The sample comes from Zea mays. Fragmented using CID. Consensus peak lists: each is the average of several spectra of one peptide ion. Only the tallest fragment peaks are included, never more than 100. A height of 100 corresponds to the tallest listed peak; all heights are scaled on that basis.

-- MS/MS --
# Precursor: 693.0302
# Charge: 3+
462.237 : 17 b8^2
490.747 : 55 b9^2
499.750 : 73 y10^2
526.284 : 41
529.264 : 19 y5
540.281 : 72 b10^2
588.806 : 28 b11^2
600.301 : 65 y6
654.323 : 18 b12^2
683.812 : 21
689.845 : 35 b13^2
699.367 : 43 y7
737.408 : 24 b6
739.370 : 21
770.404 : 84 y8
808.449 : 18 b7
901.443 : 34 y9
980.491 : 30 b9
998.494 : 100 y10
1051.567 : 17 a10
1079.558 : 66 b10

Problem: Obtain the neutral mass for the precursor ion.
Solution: Applying (m/z − 1.00728) × 3 yields 2076.069 Da.

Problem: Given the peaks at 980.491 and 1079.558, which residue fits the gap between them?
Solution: Gap 99.067: valine (V), residue mass 99.068.

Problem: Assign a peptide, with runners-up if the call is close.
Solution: LVHHLHAN(+0.98)GVPMAVATGSHK, probability 99%